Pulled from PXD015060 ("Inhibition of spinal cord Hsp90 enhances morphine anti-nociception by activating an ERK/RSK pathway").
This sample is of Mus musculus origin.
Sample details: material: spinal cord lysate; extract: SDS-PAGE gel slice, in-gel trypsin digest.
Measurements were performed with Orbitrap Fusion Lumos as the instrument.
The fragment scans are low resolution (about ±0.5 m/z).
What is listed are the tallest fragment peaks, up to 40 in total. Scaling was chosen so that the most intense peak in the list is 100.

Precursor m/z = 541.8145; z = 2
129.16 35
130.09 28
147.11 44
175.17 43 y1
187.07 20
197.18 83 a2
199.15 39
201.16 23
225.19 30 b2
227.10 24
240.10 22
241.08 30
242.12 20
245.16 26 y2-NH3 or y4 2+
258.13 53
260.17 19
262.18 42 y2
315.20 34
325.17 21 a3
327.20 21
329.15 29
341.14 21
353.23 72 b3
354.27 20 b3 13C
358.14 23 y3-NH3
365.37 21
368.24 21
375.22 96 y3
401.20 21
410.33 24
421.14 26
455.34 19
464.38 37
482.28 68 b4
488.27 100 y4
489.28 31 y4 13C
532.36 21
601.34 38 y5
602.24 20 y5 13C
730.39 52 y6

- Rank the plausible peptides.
  [-17.0265]-QIQELIISR (near certain)

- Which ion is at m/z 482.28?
  The ion at m/z 482.28 is b4, corresponding to the first 4 residues (QIQE), charge 1+.

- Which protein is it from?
  Dual serine/threonine and tyrosine protein kinase (Dstyk, Q6XUX1), residues 461 to 469.

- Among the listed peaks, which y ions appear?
  y1, y2, y3, y4, y5 and y6.